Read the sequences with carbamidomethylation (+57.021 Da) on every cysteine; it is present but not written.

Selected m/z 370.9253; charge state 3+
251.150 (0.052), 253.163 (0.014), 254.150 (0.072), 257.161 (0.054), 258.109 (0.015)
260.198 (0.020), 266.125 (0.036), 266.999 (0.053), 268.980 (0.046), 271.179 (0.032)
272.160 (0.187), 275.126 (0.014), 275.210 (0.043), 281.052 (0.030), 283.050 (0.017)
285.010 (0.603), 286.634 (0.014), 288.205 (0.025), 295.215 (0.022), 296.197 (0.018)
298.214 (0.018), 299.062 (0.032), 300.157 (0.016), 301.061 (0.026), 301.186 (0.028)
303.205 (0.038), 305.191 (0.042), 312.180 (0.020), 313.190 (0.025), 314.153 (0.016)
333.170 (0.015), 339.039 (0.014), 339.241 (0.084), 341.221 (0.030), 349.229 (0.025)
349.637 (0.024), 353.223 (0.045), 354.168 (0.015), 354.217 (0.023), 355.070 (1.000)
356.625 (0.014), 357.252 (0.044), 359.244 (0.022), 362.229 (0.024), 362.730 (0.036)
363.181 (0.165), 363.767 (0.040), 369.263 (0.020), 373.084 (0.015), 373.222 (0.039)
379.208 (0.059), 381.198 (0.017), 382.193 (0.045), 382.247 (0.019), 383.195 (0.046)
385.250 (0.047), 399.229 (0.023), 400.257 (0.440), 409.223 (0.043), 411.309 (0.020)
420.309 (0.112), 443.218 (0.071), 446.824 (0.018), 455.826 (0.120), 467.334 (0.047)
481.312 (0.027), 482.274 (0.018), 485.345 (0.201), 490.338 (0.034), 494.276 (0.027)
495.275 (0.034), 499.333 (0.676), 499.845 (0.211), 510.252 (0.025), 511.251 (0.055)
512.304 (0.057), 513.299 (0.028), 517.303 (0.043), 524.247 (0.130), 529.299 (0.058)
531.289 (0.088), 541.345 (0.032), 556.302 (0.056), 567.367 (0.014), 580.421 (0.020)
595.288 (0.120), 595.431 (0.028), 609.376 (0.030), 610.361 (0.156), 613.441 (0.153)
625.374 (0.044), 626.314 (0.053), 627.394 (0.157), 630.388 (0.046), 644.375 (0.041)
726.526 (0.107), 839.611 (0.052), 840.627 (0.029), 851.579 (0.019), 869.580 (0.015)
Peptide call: LSALIKPLKK - 0.99
Formula: C53H99N13O12 | Backbone bonds with an ion: 6 of 9 | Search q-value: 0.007 | Protein match: Ribosome-binding ATPase YchF (ychF, Q1DF97) | Protein positions: 54-63 | Neutral mass: 1109.754 Da | Order taken from the database: L1-S2, P7-L8
Fragment assignments: 275.21 -> y2 | 485.35 -> y4 | 613.44 -> y5 | 726.53 -> y6 | 363.77 -> y6^2 | 839.61 -> y7 | 420.31 -> y7^2 | 455.83 -> y8^2 | 272.16 -> b3 | 385.25 -> b4 | 467.33 -> y4-H2O | 490.34 -> y9-H2O^2 | 254.15 -> b3-H2O | 357.25 -> a4 | 298.21 -> internal ALI | 339.24 -> internal IKP

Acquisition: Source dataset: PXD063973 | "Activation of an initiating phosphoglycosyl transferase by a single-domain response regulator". The sample originates from Myxococcus xanthus DK 1622. Conditions of this sample: strain: DK1622 background; material: cells. Protease for the digest: trypsin. Spectra were recorded on Orbitrap Exploris 480 using HCD fragmentation.